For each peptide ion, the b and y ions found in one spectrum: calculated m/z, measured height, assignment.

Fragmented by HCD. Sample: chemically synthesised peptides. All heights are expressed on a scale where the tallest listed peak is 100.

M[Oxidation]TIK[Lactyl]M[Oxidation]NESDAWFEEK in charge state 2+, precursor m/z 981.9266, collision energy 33
- 249.090: 100 [b2]
- 552.266: 69 [y4]
- 362.174: 64 [b3]
- 1254.527: 54 [y10]
- 1011.442: 53 [y8]
- 738.346: 52 [y5]
- 809.383: 39 [y6]
- 276.155: 38 [y2]
- 1401.563: 35 [y11]
- 147.113: 27 [y1]

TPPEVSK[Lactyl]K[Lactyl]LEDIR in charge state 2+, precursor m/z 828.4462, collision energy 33
- 1457.785: 100 [y11]
- 288.203: 71 [y2]
- 777.922: 61 [y12²⁺]
- 1132.621: 45 [y8]
- 199.108: 26 [b2]
- 1231.689: 24 [y9]
- 1360.732: 15 [y10]
- 845.473: 15 [y6]
- 729.396: 13 [y11²⁺]
- 175.119: 13 [y1]
- 1045.589: 11 [y7]
- 645.357: 9 [y5]
- 425.203: 7 [b4]
- 403.230: 7 [y3]
- 532.273: 5 [y4]
- 524.271: 5 [b5]
- 296.160: 4 [b3]
- 506.271: 3 [b8²⁺]
- 1368.689: 1 [b11]
- 811.420: 1 [b7]
- 611.304: 1 [b6]
- 1011.536: 1 [b8]
- 1554.837: 1 [y12]
- 1124.620: 1 [b9]
- 616.348: 1 [y9²⁺]

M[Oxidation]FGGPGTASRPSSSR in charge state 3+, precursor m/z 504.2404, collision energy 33
- 608.805: 100 [y13²⁺]
- 580.294: 32 [y12²⁺]
- 682.339: 27 [y14²⁺]
- 551.784: 26 [y11²⁺]
- 503.257: 12 [y10²⁺]
- 533.268: 10 [y5]
- 295.111: 8 [b2]
- 424.223: 7 [y8²⁺]
- 474.746: 7 [y9²⁺]
- 175.119: 5 [y1]
- 352.133: 4 [b3]
- 388.704: 2 [y7²⁺]
- 409.154: 1 [b4]
- 267.138: 1 [y5²⁺]
- 345.188: 1 [y6²⁺]
- 262.151: 1 [y2]

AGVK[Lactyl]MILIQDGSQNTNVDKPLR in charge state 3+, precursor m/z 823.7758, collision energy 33
- 513.351: 100 [y4]
- 385.256: 92 [y3]
- 842.934: 48 [y15²⁺]
- 899.476: 47 [y16²⁺]
- 175.119: 46 [y1]
- 428.250: 44 [b4]
- 1328.692: 42 [y12]
- 1056.580: 41 [y9]
- 1443.719: 41 [y13]
- 559.291: 30 [b5]
- 228.134: 30 [b3]
- 786.392: 30 [y14²⁺]
- 664.849: 29 [y12²⁺]
- 1571.777: 27 [y14]
- 628.378: 27 [y5]
- 1021.539: 26 [y18²⁺]
- 942.537: 26 [y8]
- 1184.638: 22 [y10]
- 841.489: 22 [y7]
- 722.363: 22 [y13²⁺]
- 956.018: 18 [y17²⁺]
- 1271.670: 17 [y11]
- 672.375: 17 [b6]
- 727.446: 15 [y6]
- 785.459: 9 [b7]
- 288.203: 8 [y2]
- 1684.861: 8 [y15]
- 129.066: 7 [b2]
- 1121.597: 7 [y19²⁺]
- 636.339: 6 [y11²⁺]
- 592.823: 5 [y10²⁺]

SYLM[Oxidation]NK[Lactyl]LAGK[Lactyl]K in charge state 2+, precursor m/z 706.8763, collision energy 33
- 475.287: 100 [y4]
- 902.531: 98 [y7]
- 251.103: 93 [b2]
- 404.250: 78 [y3]
- 588.372: 73 [y5]
- 147.113: 54 [y1]
- 1049.566: 53 [y8]
- 364.187: 47 [b3]
- 788.488: 37 [y6]
- 347.229: 32 [y2]
- 1162.650: 31 [y9]
- 581.829: 18 [y9²⁺]
- 625.265: 8 [b5]
- 525.287: 8 [y8²⁺]
- 511.222: 8 [b4]
- 825.381: 7 [b6]

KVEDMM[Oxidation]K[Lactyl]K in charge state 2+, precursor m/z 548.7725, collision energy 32
- 869.374: 100 [y6]
- 968.443: 66 [y7]
- 147.113: 35 [y1]
- 347.229: 34 [y2]
- 625.305: 30 [y4]
- 740.332: 29 [y5]
- 228.171: 21 [b2]
- 472.240: 18 [b4]
- 494.264: 11 [y3]
- 357.213: 10 [b3]
- 950.432: 8 [b7]
- 750.316: 7 [b6]
- 475.720: 3 [b7²⁺]
- 603.281: 1 [b5]
- 313.156: 1 [y4²⁺]
- 435.191: 1 [y6²⁺]

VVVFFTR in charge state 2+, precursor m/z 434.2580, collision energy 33
- 669.372: 100 [y5]
- 570.303: 54 [y4]
- 199.144: 36 [b2]
- 175.119: 32 [y1]
- 423.235: 24 [y3]
- 768.440: 16 [y6]
- 276.167: 4 [y2]
- 298.213: 1 [b3]

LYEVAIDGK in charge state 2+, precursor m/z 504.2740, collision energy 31
- 147.113: 100 [y1]
- 731.393: 86 [y7]
- 505.266: 86 [b4]
- 432.245: 47 [y4]
- 277.155: 45 [b2]
- 319.161: 39 [y3]
- 204.134: 38 [y2]
- 503.282: 37 [y5]
- 894.457: 32 [y8]
- 602.351: 26 [y6]
- 406.197: 24 [b3]
- 252.145: 4 [y5²⁺]
- 576.303: 1 [b5]
- 366.200: 1 [y7²⁺]
- 804.414: 1 [b7]